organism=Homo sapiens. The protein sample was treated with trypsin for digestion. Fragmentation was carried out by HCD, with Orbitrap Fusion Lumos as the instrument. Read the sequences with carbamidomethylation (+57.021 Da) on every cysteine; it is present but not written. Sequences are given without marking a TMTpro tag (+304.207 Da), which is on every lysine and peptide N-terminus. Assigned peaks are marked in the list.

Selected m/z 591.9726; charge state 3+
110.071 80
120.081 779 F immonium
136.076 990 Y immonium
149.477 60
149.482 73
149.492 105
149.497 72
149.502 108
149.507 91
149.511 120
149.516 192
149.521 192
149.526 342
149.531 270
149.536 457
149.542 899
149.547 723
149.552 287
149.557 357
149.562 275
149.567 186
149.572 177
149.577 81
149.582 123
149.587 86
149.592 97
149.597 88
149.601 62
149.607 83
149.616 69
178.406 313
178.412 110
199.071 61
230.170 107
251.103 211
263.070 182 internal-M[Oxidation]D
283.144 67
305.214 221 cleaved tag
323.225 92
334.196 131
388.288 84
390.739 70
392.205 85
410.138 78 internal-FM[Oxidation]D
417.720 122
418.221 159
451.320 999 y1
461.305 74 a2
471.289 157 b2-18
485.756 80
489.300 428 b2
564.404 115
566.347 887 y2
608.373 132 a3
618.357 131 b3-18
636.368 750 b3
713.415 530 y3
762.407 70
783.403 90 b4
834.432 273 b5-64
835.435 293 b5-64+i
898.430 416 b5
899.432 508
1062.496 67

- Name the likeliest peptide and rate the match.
  PSFM[Oxidation]DYFDK
Estimated confidence: 99%